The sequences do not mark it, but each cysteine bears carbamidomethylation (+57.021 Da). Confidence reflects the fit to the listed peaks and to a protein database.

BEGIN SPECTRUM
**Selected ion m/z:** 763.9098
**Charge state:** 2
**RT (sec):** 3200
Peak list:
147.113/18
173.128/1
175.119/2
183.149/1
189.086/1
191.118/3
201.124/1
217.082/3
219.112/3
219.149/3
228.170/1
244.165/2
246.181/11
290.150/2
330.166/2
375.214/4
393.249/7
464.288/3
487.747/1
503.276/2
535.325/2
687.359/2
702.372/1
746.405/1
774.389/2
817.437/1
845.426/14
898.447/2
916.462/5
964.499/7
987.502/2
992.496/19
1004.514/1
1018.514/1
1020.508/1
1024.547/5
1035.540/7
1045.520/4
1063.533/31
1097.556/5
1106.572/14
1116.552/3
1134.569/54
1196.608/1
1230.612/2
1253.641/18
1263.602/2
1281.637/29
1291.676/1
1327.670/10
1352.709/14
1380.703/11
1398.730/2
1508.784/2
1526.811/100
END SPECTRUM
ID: AFRQPSSAFAAFVK (prob. 0.99)
Formula: C72H107N19O18; Error: +0.6 ppm; Explained intensity: 87%; Cleavages seen: 11 of 13; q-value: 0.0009; Protein match: Complement C3 (C3, P01024); Species: Homo sapiens; Measured neutral mass: 1525.805 Da; Specificity: one end was not made by the enzyme; Residues whose order the peaks leave open: A1-F2, P5-S6
Peak assignments: 147.11 (y(1)) | 191.12 (a(2)) | 219.11 (b(2)) | 228.17 (y(2)-H2O) | 246.18 (y(2)) | 290.15 (internal-AFA) | 375.21 (b(3)) | 393.25 (y(3)) | 464.29 (y(4)) | 487.75 (b(9)-H2O^2) | 503.28 (b(4)) | 535.33 (y(5)) | 687.36 (b(6)) | 774.39 (b(7)) | 845.43 (b(8)) | 964.50 (a(9)) | 992.50 (b(9)) | 1024.55 (y(10)) | 1035.54 (a(10)) | 1045.52 (b(10)-H2O) | 1063.53 (b(10)) | 1106.57 (a(11)) | 1116.55 (b(11)-H2O) | 1134.57 (b(11)) | 1253.64 (a(12)) | 1281.64 (b(12)) | 1291.68 (y(12)-NH3) | 1352.71 (a(13)) | 1380.70 (b(13)) | 1526.81 (prec)

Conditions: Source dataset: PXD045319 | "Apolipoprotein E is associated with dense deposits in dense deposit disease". Source organism: Homo sapiens. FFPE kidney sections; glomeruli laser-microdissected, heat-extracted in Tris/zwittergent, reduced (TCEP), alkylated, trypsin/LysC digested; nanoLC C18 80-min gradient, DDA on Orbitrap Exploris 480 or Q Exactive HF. Sample conditions: material: laser-microdissected glomeruli (FFPE kidney biopsy); clinical group: C3 glomerulonephritis. Digested with trypsin.